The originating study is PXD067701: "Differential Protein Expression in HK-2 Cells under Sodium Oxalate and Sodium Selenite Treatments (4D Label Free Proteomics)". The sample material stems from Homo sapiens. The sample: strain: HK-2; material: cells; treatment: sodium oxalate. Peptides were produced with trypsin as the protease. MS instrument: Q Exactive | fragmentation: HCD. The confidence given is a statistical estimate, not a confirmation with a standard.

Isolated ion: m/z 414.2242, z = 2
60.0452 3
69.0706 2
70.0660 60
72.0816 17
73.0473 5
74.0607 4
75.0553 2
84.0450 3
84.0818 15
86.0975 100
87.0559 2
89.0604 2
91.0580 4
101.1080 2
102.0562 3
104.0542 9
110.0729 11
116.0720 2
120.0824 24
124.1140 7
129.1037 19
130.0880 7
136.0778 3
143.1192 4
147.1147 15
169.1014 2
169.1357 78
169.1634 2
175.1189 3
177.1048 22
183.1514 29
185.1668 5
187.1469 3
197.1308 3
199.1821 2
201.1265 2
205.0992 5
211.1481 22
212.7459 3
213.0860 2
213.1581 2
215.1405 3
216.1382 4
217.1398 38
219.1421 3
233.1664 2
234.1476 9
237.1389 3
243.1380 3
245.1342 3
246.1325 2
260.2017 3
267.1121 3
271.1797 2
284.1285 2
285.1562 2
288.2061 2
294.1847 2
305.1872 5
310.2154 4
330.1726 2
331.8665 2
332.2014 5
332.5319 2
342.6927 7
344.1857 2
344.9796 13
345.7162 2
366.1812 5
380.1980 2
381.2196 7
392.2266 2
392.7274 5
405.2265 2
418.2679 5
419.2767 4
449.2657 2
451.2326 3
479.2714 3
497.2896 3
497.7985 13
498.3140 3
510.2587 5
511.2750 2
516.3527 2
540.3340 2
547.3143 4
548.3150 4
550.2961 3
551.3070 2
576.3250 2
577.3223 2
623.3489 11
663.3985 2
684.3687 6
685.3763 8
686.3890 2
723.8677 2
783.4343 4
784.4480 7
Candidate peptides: {"GFLESFK": "more likely than not, 75%"}
Observed mass: 826.434 Da
Fragment assignments: 86.0975 immonium L/I, 120.0824 immonium F, 177.1048 a2, 129.1037 y1-H2O, 84.0818 immonium K-NH3, 147.1147 y1, 623.3489 y5, 130.0880 y1-NH3, 381.2196 y3, 205.0992 b2, 510.2587 y4, 102.0562 immonium E, 84.0450 immonium E-H2O, 60.0452 immonium S, 101.1080 immonium K, 330.1726 int LES, 294.1847 y2